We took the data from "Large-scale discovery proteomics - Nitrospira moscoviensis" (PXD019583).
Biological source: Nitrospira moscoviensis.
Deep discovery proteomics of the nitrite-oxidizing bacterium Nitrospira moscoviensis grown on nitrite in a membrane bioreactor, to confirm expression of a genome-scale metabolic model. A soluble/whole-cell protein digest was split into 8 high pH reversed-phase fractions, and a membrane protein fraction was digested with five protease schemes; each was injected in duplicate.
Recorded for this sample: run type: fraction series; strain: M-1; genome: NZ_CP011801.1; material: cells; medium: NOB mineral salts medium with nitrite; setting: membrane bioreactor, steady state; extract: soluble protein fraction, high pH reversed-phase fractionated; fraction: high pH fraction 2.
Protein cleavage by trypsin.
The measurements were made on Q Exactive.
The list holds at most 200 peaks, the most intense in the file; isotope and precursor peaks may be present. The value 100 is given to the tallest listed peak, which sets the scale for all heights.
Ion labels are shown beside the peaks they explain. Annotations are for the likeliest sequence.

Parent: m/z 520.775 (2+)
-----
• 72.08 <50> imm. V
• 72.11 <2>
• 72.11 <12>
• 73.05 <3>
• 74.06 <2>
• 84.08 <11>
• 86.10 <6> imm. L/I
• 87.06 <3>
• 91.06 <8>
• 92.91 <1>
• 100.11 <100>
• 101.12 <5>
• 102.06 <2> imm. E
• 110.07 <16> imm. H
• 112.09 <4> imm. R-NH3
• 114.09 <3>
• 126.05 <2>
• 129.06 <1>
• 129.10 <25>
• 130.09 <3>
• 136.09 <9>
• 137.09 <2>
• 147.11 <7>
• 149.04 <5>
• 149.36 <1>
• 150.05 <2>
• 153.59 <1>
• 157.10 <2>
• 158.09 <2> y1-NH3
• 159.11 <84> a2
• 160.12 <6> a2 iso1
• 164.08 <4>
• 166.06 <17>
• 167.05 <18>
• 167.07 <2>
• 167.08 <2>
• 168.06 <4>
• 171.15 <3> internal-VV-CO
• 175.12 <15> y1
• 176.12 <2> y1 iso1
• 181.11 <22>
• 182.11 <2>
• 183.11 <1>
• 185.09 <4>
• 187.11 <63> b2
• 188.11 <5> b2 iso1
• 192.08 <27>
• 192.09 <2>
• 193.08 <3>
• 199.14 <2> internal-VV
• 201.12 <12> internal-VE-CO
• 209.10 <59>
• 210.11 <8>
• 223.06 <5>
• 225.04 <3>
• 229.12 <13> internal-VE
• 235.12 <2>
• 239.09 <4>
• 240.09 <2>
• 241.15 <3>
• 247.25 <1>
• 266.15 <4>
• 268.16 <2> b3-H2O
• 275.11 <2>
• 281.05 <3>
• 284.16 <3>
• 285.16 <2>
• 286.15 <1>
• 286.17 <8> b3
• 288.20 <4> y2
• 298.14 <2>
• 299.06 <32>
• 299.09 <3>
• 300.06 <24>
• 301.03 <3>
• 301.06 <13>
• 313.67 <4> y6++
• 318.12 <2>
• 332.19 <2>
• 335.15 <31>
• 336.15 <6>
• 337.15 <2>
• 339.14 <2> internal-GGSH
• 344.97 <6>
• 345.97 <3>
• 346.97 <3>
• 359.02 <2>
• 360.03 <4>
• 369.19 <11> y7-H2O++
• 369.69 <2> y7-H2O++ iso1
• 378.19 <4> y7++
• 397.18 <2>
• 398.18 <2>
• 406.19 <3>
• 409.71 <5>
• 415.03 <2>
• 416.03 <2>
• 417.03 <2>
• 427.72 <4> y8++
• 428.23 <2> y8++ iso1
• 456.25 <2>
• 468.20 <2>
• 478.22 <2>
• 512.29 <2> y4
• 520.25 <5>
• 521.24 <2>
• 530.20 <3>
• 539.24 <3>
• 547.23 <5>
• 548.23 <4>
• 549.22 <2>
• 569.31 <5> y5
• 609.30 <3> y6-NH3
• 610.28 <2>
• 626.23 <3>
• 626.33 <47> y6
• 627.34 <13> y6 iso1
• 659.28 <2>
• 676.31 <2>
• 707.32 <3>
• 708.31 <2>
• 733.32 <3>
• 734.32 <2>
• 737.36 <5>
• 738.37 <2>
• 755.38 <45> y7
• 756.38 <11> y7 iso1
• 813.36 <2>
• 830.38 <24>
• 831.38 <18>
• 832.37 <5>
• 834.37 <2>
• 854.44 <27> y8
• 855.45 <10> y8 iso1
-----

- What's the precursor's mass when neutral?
  Subtract 1.00728 from the m/z and multiply the result by 2: 1039.535 Da.

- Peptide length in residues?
  Length: 10 residues.

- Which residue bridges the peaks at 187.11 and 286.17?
  Spacing 99.06 -> valine (V), residue mass 99.07.

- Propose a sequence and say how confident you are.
  SVVEGGSHLR [99%]

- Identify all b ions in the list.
  b2 and b3.